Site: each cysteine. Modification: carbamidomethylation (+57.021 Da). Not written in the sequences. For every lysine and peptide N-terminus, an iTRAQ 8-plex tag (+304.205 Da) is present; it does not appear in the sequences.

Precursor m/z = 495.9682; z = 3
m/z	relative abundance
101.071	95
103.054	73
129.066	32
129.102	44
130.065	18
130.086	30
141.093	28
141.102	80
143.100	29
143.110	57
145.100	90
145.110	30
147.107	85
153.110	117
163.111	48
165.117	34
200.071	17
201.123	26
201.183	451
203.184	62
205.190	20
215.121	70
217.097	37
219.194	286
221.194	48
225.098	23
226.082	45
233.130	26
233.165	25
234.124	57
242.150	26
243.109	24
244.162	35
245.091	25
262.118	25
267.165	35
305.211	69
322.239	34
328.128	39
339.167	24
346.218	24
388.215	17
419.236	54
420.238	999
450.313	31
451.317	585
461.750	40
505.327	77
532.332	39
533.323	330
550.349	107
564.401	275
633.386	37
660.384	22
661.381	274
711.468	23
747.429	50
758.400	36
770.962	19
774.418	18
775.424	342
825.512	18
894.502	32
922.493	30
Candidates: {"DLQNFLK": "99%"}
Modifications: only the fixed ones
Formula: C54[13C]14H112N16[15N]2O18
Calculated monoisotopic mass: 1484.8812 Da
Precursor mass error: +1.0 ppm
Bond coverage: 6 of 6
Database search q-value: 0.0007
Protein match: Protein S100-A9 (S100A9, P06702)
Neutral mass: 1484.883 Da
Order not shown by the fragments: none
Ions assigned:
101.071: imm. Q
234.124: internal NF-CO
242.150: internal LQ
243.109: internal QN
262.118: internal NF
305.211: tag ion
420.238: b1
451.317: y1
505.327: a2
533.323: b2
564.401: y2
633.386: a3
661.381: b3
711.468: y3
747.429: a4
758.400: b4-NH3
775.424: b4
825.512: y4
894.502: a5
922.493: b5

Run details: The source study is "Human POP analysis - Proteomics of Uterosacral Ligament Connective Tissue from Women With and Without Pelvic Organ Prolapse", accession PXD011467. This one is from Homo sapiens. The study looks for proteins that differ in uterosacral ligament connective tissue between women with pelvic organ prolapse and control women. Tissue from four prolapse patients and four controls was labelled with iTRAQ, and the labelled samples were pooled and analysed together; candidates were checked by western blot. Sample details: material: uterosacral ligament connective tissue. Digest: trypsin. Spectra were acquired on Q Exactive.